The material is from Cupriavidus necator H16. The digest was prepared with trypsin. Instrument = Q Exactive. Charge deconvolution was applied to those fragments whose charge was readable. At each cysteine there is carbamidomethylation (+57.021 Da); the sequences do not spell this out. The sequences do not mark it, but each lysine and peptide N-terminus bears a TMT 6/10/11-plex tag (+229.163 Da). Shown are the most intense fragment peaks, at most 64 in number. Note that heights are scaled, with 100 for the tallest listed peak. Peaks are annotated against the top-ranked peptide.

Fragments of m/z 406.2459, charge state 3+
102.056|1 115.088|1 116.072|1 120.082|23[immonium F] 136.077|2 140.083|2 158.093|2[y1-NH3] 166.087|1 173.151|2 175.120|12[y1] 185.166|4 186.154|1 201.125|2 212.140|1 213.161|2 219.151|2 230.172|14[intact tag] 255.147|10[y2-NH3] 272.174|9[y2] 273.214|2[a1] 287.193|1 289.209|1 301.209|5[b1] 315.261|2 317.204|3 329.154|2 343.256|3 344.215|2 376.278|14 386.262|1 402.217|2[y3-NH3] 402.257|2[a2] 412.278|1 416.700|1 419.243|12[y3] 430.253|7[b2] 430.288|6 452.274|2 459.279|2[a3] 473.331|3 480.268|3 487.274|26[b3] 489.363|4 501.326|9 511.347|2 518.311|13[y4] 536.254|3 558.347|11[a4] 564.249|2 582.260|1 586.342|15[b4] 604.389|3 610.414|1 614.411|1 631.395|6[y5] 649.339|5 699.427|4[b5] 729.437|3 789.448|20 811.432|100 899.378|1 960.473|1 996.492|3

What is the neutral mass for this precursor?
Applying (m/z − 1.00728) × 3 yields 1215.716 Da.

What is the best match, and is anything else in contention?
AQ(+0.98)GVLVFPR
Match probability: 0.99

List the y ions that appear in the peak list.
y1, y2, y3, y4 and y5.

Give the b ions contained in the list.
b1, b2, b3, b4 and b5.